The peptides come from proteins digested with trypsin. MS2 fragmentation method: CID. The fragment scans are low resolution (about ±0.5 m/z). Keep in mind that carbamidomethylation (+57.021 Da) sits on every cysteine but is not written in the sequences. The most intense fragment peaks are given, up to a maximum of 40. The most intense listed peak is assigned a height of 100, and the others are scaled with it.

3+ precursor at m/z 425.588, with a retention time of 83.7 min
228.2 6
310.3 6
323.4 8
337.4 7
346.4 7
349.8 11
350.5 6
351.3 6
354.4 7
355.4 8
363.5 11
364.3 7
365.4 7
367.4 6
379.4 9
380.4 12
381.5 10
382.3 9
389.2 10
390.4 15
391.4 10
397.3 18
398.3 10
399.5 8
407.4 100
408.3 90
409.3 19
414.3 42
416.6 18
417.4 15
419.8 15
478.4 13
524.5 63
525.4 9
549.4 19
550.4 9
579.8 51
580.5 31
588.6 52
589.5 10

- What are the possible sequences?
  VQKEQLAAIFK (prob. 0.98)

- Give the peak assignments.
    228.2 b2+
  390.4 b7-H2O++ or y3-NH3+
  407.4 y3+
  419.8 parent-H2O+++
  478.4 y4+
  524.5 y9++
  549.4 y5+
  550.4 y5+ isotope
  588.6 y10++

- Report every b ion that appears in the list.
  b2.

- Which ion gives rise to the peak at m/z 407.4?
  m/z: 407.4 | Ion: y3+ | Description: the last 3 residues (IFK), charge 1+

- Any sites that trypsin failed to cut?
  Number missed: 1, directly after K3.

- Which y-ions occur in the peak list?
  y3, y4, y5, y9 and y10.